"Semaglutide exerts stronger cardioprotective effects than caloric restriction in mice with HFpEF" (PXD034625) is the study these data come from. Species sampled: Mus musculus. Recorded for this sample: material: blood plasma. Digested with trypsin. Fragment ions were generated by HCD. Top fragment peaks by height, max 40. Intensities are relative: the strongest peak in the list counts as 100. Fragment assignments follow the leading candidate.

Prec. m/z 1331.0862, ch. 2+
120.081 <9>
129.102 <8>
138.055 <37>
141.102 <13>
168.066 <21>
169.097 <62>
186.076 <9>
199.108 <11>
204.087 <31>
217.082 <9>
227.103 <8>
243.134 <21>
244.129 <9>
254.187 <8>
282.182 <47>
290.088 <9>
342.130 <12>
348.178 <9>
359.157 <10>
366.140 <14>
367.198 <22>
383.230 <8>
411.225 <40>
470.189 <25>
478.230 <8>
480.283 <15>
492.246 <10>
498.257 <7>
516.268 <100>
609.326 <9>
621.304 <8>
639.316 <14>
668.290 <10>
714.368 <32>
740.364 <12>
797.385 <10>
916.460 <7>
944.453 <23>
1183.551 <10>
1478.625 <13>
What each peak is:
348.178  y3 +IES
516.268  y5 +PA
714.368  y7 +PT
1183.551  y11
492.246  b4
639.316  b5 +F
740.364  b6 +T
797.385  b7 +G
944.453  b8 +F
1478.625  b12
217.082  y2-18
498.257  y5-18
621.304  b5-18
916.460  a8
282.182  int. PAI
342.130  int. PED
367.198  int. PTPA
383.230  int. TPAI
411.225  int. PAIE
470.189  int. PEDQ
480.283  int. PTPAI
609.326  int. PTPAIE
668.290  int. PEDQPT
120.081  F immonium
Candidate peptides:
#1 FTDKFTGFW[Dioxidation]DSNPEDQPTPAIES [doubtful]
Precursor neutral mass: 2660.158 Da